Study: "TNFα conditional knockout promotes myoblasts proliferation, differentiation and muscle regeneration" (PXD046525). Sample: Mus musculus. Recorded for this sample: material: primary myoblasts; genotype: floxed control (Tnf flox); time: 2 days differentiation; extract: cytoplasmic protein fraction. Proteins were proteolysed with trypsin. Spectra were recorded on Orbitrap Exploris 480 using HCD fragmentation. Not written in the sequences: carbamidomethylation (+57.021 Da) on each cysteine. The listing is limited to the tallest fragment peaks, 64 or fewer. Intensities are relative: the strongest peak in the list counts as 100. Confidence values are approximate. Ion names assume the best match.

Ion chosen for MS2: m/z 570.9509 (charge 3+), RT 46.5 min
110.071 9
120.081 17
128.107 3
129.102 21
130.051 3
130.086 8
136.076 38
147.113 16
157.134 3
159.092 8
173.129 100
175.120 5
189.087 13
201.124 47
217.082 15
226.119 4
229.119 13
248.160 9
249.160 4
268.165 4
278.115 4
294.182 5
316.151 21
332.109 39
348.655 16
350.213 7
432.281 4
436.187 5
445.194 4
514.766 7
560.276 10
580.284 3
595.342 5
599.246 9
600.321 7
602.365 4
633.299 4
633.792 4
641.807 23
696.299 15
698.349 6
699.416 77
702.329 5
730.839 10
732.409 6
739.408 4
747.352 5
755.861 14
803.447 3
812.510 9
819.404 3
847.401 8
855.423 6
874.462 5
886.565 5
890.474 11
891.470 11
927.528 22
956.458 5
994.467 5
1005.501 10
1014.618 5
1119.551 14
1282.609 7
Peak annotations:
H immonium: 110.071
y1-H2O: 129.102
y1-NH3: 130.086
Y immonium: 136.076
y1: 147.113
a2: 173.129
b2: 201.124
internal LD: 229.119
y2: 248.160
internal YN: 278.115
b3: 316.151
y4: 432.281
y10²⁺: 560.276
y5: 595.342
y11-NH3²⁺: 633.299
y11²⁺: 641.807
y12²⁺: 698.349
y6: 732.409
y13-NH3²⁺: 747.352
y13²⁺: 755.861
y7: 803.447
y8: 890.474
y8+i: 891.470
y9: 1005.501
y10: 1119.551
y11: 1282.609
Candidate sequences: {"SLDLYNDSAHYALTK": "near certain, 99%"}
Modifications: none | Molecular formula: C76H115N19O26 | Monoisotopic mass: 1709.8261 Da | Mass error: +2.8 ppm | Explained intensity: 53% | Protein match: Cytoplasmic FMR1-interacting protein 1 (Cyfip1, Q7TMB8) | Position in protein: 667-681 | Taxon: Mus musculus | Observed mass: 1709.831 Da